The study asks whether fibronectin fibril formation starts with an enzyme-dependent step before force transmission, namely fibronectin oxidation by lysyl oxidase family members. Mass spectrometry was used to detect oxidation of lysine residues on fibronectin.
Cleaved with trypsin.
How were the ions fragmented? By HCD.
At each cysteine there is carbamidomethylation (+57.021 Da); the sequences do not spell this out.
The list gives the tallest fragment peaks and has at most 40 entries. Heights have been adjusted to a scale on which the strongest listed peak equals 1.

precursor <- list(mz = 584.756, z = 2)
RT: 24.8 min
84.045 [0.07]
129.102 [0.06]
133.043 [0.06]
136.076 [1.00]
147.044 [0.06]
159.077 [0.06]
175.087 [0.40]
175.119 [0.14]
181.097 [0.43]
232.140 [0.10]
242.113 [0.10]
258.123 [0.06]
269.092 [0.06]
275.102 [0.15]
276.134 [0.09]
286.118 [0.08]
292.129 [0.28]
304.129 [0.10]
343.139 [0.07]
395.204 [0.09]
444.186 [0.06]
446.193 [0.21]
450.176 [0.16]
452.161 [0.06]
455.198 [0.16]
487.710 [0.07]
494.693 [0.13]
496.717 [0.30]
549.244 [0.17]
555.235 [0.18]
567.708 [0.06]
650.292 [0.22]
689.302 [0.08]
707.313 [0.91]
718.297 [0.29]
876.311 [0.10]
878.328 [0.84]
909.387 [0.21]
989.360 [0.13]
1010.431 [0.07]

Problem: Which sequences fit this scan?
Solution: ASTW[Oxidation]GTVCDR
Est. probability: 90%

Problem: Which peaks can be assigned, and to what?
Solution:
133.043: immonium C(cam)
159.077: b2
175.119: y1
242.113: b3-H2O
444.186: b4-H2O
446.193: y7-H2O^2
450.176: y3
455.198: y7^2
496.717: y8-H2O^2
549.244: y4
650.292: y5
689.302: y6-H2O
707.313: y6
909.387: y7
1010.431: y8

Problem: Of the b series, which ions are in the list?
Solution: b2.

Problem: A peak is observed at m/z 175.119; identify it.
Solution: The annotation at m/z 175.119 is y1, which stands for the last residue (R), charge 1+.

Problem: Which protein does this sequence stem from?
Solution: Lysyl oxidase homolog 3 (LOXL3, P58215), residues 325 to 334.